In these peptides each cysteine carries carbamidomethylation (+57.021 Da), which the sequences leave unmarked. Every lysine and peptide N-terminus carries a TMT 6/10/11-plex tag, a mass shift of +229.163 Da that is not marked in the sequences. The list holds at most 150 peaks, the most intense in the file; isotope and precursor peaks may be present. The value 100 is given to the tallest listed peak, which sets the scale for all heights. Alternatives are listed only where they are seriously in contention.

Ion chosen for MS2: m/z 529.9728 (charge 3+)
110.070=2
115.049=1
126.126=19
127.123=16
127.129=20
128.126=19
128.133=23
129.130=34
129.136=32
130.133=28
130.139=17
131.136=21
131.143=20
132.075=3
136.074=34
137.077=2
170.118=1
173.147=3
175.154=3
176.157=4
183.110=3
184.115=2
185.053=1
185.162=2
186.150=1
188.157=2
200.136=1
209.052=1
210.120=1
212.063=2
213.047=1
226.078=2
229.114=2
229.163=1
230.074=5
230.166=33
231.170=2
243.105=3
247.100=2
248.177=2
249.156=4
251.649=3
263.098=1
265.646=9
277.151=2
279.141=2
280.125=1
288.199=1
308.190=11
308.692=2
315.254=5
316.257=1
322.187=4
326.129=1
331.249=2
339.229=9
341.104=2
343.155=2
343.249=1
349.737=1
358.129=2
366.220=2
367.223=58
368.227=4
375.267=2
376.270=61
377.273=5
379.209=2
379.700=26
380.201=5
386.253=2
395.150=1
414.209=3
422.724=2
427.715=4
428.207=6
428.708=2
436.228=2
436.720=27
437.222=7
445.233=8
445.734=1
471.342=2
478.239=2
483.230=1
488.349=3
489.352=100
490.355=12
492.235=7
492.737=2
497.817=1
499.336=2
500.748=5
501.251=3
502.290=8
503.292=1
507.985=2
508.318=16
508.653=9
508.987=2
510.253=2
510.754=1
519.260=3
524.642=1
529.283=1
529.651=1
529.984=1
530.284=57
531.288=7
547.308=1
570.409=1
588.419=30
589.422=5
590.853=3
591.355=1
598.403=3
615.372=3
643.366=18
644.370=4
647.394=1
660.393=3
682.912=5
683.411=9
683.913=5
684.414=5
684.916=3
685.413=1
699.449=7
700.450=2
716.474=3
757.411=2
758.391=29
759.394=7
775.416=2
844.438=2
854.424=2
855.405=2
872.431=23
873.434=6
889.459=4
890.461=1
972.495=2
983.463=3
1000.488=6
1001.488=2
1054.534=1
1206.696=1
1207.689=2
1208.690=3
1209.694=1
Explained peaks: 110.07 -> imm(H); 126.13 -> tag reporter; 127.12 -> tag reporter; 127.13 -> tag reporter; 128.13 -> tag reporter; 128.13 -> tag reporter; 129.13 -> tag reporter; 129.14 -> tag reporter; 130.13 -> tag reporter; 130.14 -> tag reporter; 131.14 -> tag reporter; 131.14 -> tag reporter; 136.07 -> imm(Y); 137.08 -> imm(Y) iso1; 229.11 -> internal LD; 230.07 -> internal DN; 230.17 -> tag ion; 231.17 -> tag ion iso1; 243.11 -> internal NQ; 249.16 -> internal YL-CO; 265.65 -> b2^2; 277.15 -> internal YL; 322.19 -> b3^2; 339.23 -> a1; 343.16 -> internal LDN; 358.13 -> internal DNQ; 367.22 -> b1; 368.23 -> b1 iso1; 376.27 -> y1; 377.27 -> y1 iso1; 379.70 -> b4^2; 380.20 -> b4^2 iso1; 427.72 -> b5-H2O^2; 428.21 -> b5-NH3^2; 428.71 -> b5-NH3^2 iso1; 436.72 -> b5^2; 437.22 -> b5^2 iso1; 471.34 -> y2-H2O; 489.35 -> y2; 490.36 -> y2 iso1; 492.24 -> b6-NH3^2; 492.74 -> b6-NH3^2 iso1; 500.75 -> b6^2; 501.25 -> b6^2 iso1; 502.29 -> a2; 503.29 -> a2 iso1; 570.41 -> y3-H2O; 588.42 -> y3; 589.42 -> y3 iso1; 615.37 -> a3; 643.37 -> b3; 644.37 -> b3 iso1; 699.45 -> y4-NH3; 700.45 -> y4-NH3 iso1; 716.47 -> y4; 758.39 -> b4; 759.39 -> b4 iso1; 844.44 -> a5; 854.42 -> b5-H2O; 855.41 -> b5-NH3; 872.43 -> b5; 873.43 -> b5 iso1; 972.50 -> a6; 983.46 -> b6-NH3; 1000.49 -> b6; 1001.49 -> b6 iso1
Peptide candidates:
1. HYLDNQVIK (prob. 99%)
Modifications: only the fixed ones
Formula: C67[13C]8H120N16[15N]2O19
Theoretical neutral mass: 1586.9186 Da
Intensity explained: 76%
Cleavages seen: 8 of 8
From protein: Sideroflexin-4 (Sfxn4, Q925N1)
Protein positions: 54-62
Taxon: Mus musculus
Precursor neutral mass: 1586.897 Da
Order not shown by the fragments: none

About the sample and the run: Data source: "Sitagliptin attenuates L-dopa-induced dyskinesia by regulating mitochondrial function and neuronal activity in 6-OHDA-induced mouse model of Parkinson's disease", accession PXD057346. Sampled organism(s): Mus musculus. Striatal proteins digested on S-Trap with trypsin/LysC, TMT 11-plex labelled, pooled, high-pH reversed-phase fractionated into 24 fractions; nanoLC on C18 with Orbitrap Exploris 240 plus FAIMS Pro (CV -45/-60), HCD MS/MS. Experimental condition: run type: fraction series; material: striatum; mixed conditions: vehicle + L-dopa and sitagliptin + L-dopa; fraction: fraction 01. The proteins had been digested by trypsin. Acquired on Orbitrap Exploris 240 with HCD.